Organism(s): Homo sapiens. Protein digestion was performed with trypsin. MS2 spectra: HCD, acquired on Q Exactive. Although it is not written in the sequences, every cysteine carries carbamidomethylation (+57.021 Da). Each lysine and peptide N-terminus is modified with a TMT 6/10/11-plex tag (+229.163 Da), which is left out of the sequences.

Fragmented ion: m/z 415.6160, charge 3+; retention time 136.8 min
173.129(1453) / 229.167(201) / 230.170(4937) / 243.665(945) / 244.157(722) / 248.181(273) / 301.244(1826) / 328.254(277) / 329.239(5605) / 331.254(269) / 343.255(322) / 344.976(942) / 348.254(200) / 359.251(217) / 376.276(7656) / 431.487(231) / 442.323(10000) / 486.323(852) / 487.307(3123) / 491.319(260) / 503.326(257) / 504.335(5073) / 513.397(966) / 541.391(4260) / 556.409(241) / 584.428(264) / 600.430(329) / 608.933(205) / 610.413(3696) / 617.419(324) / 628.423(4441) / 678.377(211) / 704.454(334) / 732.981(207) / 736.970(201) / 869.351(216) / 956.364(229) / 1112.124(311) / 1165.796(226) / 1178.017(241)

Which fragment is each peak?
376.276: y1 +K | 504.335: y2 +Q | 617.419: y3 +L | 704.454: y4 +S | 329.239: b1 +V | 442.323: b2 +L | 541.391: b3 +V | 628.423: b4 +S | 359.251: y1-NH3 | 486.323: y2-H2O | 487.307: y2-NH3 | 244.157: y2-NH3++ | 610.413: b4-H2O | 301.244: a1 | 513.397: a3 | 600.430: a4 | 230.170: intact tag

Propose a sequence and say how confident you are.
VLVSLQK
Reliability: 99%